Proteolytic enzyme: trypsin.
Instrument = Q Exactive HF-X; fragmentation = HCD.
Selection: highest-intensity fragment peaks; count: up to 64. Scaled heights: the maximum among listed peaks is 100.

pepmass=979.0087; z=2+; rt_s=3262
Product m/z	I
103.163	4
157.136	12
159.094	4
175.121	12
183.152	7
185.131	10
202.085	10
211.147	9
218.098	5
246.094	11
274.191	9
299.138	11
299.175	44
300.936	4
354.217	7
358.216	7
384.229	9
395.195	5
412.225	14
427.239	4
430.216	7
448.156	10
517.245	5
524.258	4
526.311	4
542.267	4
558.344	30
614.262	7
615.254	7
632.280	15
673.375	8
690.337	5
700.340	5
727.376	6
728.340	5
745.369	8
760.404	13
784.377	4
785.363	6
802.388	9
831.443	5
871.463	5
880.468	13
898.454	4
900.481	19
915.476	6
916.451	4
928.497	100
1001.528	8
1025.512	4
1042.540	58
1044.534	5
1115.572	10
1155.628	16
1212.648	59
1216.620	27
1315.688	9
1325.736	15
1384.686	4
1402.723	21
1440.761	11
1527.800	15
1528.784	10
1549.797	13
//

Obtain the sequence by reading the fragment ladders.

The precursor at m/z 979.0087 with charge 2+ has a neutral mass of 1956.003 Da.

The y-ion series, read from the C-terminus, with a start of 19.018 (water plus a proton):
y1 175.121: +156.103 = R
y2 274.191: +99.070 = V
y(n) 558.344: +284.153 = a gap that may be Q + R (this step gives no order)
y(n) 673.375: +115.031 = D
y(n) 760.404: +87.029 = S
y(n) 831.443: +71.039 = A
y(n) 928.497: +97.054 = P
y(n) 1042.540: +114.043 = N
y(n) 1155.628: +113.088 = L/I
y(n) 1212.648: +57.020 = G
y(n) 1325.736: +113.088 = L/I
y(n) 1440.761: +115.025 = D
y(n) 1527.800: +87.039 = S
From the final y ion to the whole peptide (MH+): 429.21 = a stretch that the mass alone does not identify

b series from the N-terminal end, starting value H+ (1.007):
b2 185.131: +184.124 = a gap that may be A + L/I (this step gives no order)
b3 299.175: +114.044 = N
b4 430.216: +131.041 = M
b5 517.245: +87.029 = S
b6 632.280: +115.035 = D
b7 745.369: +113.089 = L/I
b8 802.388: +57.019 = G
b9 915.476: +113.088 = L/I

Sequence with mass gaps: {184.124}NMSDLGLNPASD{284.153}VR. L = Leu or Ile.

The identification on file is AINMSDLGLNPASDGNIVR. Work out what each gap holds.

184.124: AI, 184.121 by calculation
284.153: GNI, 284.148 by calculation
The peptide's calculated mass is 1955.973 Da.

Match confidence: confident
Peaks accounted for: 157.136 (a2), 175.121 (y1), 185.131 (b2), 218.098 (int NM-CO), 246.094 (int NM), 274.191 (y2), 299.175 (b3), 384.229 (int GNIV), 430.216 (b4), 448.156 (int NMSD), 517.245 (b5), 558.344 (y5), 615.254 (b6-NH3), 632.280 (b6), 673.375 (y6), 728.340 (b7-NH3), 745.369 (b7), 760.404 (y7), 784.377 (b8-H2O), 785.363 (b8-NH3), 802.388 (b8), 831.443 (y8), 915.476 (b9), 928.497 (y9), 1025.512 (y10-NH3), 1042.540 (y10), 1155.628 (y11), 1212.648 (y12), 1325.736 (y13), 1440.761 (y14), 1527.800 (y15)